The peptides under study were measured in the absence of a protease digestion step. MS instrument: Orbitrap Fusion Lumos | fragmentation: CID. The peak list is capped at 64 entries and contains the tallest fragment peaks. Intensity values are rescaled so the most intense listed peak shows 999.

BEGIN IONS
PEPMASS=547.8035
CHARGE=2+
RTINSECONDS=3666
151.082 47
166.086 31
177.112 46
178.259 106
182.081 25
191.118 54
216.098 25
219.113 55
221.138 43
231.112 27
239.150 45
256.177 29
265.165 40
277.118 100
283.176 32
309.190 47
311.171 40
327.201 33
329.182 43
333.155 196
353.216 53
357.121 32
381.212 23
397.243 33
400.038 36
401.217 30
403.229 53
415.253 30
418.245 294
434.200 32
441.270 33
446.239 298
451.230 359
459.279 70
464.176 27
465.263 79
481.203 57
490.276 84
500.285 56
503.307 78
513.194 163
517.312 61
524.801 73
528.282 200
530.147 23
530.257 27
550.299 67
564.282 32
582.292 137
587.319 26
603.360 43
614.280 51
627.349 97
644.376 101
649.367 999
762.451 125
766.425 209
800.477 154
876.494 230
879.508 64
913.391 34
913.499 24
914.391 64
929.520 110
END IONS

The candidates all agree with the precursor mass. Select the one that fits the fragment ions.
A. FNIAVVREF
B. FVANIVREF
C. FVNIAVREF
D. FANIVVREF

D

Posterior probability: 0.99
Fragment ions: y1 at 166.086, y3 at 451.230, y4 at 550.299, y5 at 649.367, y6 at 762.451, y7 at 876.494, b2 at 219.113, b3 at 333.155, b4 at 446.239, b6 at 644.376, b7 at 800.477, b8 at 929.520, b8++ at 465.263, y2-H2O at 277.118, y3-NH3 at 434.200, b5-NH3 at 528.282, b6-NH3 at 627.349, a2 at 191.118, a4 at 418.245, int(VR) at 256.177, int(NIV) at 327.201